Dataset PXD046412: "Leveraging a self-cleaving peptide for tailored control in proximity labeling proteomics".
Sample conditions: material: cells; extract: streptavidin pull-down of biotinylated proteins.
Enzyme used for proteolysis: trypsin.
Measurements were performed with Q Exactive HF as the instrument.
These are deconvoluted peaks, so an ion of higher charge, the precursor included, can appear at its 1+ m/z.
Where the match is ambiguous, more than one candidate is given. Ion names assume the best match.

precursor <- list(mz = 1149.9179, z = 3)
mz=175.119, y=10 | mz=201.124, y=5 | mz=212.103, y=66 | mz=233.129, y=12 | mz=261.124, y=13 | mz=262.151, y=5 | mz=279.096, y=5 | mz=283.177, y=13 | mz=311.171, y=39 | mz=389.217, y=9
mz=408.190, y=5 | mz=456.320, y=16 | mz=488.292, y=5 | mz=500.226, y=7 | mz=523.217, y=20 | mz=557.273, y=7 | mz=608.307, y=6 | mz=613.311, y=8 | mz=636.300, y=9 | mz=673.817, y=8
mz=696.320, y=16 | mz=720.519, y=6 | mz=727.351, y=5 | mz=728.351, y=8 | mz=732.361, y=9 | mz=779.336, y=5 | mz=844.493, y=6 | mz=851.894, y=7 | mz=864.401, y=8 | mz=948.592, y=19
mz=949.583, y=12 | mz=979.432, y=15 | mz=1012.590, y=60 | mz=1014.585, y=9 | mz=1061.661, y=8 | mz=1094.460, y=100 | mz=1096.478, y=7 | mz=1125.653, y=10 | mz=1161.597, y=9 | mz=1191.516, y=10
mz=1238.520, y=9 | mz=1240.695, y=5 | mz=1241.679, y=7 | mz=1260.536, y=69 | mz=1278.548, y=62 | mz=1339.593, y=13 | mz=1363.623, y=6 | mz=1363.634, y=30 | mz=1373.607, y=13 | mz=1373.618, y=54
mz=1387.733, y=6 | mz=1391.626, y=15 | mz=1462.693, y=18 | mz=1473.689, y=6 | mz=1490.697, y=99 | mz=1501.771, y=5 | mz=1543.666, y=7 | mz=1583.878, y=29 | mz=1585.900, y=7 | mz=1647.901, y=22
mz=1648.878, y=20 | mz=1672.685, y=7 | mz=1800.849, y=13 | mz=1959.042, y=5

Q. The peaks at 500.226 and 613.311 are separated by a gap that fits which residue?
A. The gap comes to 113.085. The residue that fits is leucine or isoleucine (L/I), residue mass 113.084.

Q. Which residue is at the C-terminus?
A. K, that is, lysine.

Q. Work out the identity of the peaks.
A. y4 = 456.320 | y8 = 844.493 | y10 = 1012.590 | y11 = 1125.653 | y12 = 1240.695 | y15 = 1647.901 | b5 = 500.226 | b6 = 613.311 | b7 = 727.351 | b8 = 864.401 | b9 = 979.432 | b10 = 1094.460 | b11 = 1191.516 | b12 = 1278.548 | b13 = 1391.626 | b13++ = 696.320 | b14 = 1490.697 | b17 = 1800.849 | y10-CH4SO = 948.592 | y15-CH4SO = 1583.878 | b12-H2O = 1260.536 | b13-H2O = 1373.618 | b14-NH3 = 1473.689 | a13 = 1363.634 | internal-SL = 201.124 | internal-PN = 212.103 | internal-PY-CO = 233.129 | internal-PY = 261.124 | internal-VPN = 311.171 | internal-PYF = 408.190 | internal-PYFD = 523.217 | internal-PAGLM(ox)A = 557.273 | internal-PYFDL = 636.300

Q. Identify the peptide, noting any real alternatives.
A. (pyro)-QGPPHINHDDPSLVPNVPYFDLPAGLM(ox)APLVK
Posterior probability: 0.99
Could also be: none in contention

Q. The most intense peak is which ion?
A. The peak at m/z 1094.460 is b10: the first 10 residues (QGPPHINHDD), charge 1+.

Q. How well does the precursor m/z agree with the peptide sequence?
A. Against the calculated m/z of 1149.9184, the error is -0.4 ppm.